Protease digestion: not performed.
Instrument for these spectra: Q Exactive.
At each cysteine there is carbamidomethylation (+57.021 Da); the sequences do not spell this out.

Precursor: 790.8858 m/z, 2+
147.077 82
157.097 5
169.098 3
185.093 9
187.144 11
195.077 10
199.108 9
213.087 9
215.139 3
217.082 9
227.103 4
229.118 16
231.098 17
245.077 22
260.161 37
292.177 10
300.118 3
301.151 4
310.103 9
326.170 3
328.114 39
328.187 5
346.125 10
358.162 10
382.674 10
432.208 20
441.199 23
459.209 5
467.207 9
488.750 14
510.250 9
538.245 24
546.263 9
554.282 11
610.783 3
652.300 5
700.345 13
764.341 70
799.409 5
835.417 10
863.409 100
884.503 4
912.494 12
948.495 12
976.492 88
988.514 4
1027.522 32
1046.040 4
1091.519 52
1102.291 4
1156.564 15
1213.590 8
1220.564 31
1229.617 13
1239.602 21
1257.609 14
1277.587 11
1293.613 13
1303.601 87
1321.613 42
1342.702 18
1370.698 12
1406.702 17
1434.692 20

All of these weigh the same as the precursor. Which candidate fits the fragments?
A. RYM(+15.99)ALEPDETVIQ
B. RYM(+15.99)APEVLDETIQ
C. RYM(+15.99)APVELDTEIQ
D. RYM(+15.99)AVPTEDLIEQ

Answer: B (RYM(+15.99)APEVLDETIQ). Number of matched b and y ions: 6 for A, 16 for B, 12 for C and 5 for D.

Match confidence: 0.99
Ions assigned:
- 863.41: b7
- 976.49: b8
- 1303.60: b11-H2O
- 147.08: y1
- 764.34: b6
- 1091.52: b9
- 1321.61: b11
- 328.11: DET-H2O internal
- 260.16: y2
- 1027.52: b9-CH4SO
- 1220.56: b10
- 538.25: b4
- 245.08: DE internal
- 432.21: b7^2
- 1434.69: b12
- 231.10: ET internal
- 1406.70: a12
- 229.12: EV internal
- 1156.56: b10-CH4SO
- 488.75: b8^2
- 1257.61: b11-CH4SO
- 700.35: y6-H2O
- 1293.61: a11
- 912.49: b8-CH4SO
- 948.50: a8
- 1370.70: b12-CH4SO
- 187.14: TI-CO internal
- 554.28: PEVLD internal
- 382.67: b6^2
- 346.13: DET internal
- 835.42: a7
- 292.18: a2
- 358.16: LDE internal
- 546.26: b9^2
- 217.08: DE-CO internal
- 510.25: a4
- 199.11: PE-CO internal
- 213.09: ET-H2O internal
- 467.21: b3
- 328.19: VLD internal
- 652.30: b11-H2O^2
- 459.21: LDET internal
- 799.41: b7-CH4SO
- 227.10: PE internal
- 169.10: AP internal
- 610.78: b10^2
- 215.14: TI internal
- 326.17: PEV internal